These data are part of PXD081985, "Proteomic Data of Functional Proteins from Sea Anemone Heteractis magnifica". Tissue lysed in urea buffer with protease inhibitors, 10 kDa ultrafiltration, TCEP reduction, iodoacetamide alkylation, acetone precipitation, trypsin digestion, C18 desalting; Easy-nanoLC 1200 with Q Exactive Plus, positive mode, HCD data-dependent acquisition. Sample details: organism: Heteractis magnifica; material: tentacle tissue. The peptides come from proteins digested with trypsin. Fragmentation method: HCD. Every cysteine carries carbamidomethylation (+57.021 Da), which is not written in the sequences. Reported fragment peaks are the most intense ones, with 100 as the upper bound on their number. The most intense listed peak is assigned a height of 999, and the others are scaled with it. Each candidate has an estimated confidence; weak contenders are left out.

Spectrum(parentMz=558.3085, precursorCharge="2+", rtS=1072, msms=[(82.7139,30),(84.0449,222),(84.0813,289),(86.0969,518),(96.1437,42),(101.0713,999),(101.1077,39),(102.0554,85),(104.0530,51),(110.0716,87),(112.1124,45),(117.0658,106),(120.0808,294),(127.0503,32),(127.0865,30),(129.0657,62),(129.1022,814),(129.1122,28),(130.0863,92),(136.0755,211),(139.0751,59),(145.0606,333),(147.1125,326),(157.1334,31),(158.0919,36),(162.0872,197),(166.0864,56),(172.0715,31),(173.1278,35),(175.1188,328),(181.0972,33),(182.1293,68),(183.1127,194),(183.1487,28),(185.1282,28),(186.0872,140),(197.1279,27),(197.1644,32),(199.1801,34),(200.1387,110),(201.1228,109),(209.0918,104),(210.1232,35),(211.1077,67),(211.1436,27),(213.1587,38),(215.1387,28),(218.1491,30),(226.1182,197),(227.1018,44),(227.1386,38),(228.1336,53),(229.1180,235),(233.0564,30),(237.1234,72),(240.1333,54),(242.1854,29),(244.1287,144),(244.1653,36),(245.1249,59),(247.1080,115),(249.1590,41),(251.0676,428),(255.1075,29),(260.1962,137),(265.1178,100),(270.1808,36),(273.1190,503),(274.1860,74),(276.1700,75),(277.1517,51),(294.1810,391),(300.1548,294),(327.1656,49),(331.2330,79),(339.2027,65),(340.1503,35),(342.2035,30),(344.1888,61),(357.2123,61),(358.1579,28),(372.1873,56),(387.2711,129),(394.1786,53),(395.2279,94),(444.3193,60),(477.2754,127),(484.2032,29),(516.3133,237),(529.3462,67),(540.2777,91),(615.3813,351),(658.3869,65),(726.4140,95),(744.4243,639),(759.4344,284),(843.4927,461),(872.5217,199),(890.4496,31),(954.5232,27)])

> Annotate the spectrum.
* 84.0449 = immonium E-H2O
* 86.0969 = immonium L/I
* 101.0713 = immonium Q
* 102.0554 = immonium E
* 117.0658 = a2
* 127.0503 = b2-H2O
* 129.1122 = immonium R
* 145.0606 = b2
* 158.0919 = y1-NH3
* 175.1188 = y1
* 245.1249 = a3
* 255.1075 = b3-H2O
* 273.1190 = b3
* 274.1860 = y2
* 342.2035 = VEL internal
* 387.2711 = y3
* 477.2754 = y8-H2O^2
* 484.2032 = b5-NH3
* 516.3133 = y4
* 615.3813 = y5
* 843.4927 = y7
* 954.5232 = y8-NH3

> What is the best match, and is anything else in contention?
SGQIDVELVR
Assignment confidence: 99%

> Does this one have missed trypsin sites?
No, none.